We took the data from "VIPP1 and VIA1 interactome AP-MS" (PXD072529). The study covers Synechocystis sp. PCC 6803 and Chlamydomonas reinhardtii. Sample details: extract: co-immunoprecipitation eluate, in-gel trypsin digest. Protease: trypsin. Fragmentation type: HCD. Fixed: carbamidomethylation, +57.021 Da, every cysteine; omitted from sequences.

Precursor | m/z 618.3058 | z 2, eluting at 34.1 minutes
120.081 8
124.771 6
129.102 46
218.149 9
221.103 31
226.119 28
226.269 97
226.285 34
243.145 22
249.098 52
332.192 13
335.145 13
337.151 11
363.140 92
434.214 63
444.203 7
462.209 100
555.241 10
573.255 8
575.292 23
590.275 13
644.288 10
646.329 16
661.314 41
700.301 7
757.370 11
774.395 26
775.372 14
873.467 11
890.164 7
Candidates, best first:
- (-17.03)-QHNVIAEENKA (firm)
Mods: cyclisation to pyroglutamate on the N-terminus | Formula: C52H82N16O19 | Calculated monoisotopic mass: 1234.5942 Da | Precursor mass error: +2.3 ppm | Order not shown by the fragments: Q1-H2, K10-A11
Fragment matches:
120.081 8 unknown
124.771 6 unknown
129.102 46 unknown
218.149 9 y2
221.103 31 a2
226.119 28 unknown
226.269 97 unknown
226.285 34 unknown
243.145 22 int. NK
249.098 52 b2
332.192 13 y3
335.145 13 a3
337.151 11 unknown
363.140 92 b3
434.214 63 a4
444.203 7 unknown
462.209 100 b4
555.241 10 unknown
573.255 8 y5-NH3
575.292 23 b5
590.275 13 y5
644.288 10 y6-NH3
646.329 16 b6
661.314 41 y6
700.301 7 unknown
757.370 11 unknown
774.395 26 y7
775.372 14 b7
873.467 11 y8
890.164 7 unknown